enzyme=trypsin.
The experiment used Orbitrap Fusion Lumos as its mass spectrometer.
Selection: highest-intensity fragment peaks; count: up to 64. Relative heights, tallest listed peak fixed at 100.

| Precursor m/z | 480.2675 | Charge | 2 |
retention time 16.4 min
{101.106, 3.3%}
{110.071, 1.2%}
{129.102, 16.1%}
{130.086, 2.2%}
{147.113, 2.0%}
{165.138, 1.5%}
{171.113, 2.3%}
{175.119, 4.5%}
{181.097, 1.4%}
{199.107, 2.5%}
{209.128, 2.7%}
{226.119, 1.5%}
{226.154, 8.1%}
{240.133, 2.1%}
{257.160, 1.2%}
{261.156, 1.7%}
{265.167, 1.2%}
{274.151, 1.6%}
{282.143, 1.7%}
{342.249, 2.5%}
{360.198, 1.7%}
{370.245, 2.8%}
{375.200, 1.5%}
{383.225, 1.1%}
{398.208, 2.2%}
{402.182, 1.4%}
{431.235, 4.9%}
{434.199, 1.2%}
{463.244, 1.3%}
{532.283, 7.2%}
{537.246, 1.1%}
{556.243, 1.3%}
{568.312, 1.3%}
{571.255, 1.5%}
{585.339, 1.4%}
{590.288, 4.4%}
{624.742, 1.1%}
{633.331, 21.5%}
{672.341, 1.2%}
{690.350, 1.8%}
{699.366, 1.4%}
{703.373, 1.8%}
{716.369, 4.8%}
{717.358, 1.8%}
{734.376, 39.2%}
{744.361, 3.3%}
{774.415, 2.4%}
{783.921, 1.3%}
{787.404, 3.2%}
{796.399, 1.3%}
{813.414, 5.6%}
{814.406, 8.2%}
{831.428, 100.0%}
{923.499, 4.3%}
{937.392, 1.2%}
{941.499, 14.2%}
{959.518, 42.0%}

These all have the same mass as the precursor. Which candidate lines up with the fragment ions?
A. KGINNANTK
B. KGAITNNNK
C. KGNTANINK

B, that is, KGAITNNNK. Count the b and y ions that match: 4 for A, 12 for B and 6 for C.

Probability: 98%
Matched peaks: 147.113: y1; 261.156: y2; 375.200: y3; 590.288: y5; 703.373: y6; 774.415: y7; 831.428: y8; 257.160: b3; 370.245: b4; 585.339: b6; 699.366: b7; 813.414: b8; 129.102: y1-H2O; 130.086: y1-NH3; 814.406: y8-NH3; 240.133: b3-NH3; 568.312: b6-NH3; 796.399: b8-NH3; 398.208: b8-H2O^2+; 101.106: a1; 342.249: a4
Likely co-fragmented peptide: KPTTTAGQR/2 at m/z 480.27, with 175.119: y1; 226.154: b2; 360.198: y3; 431.235: y4; 532.283: y5; 633.331: y6; 734.376: y7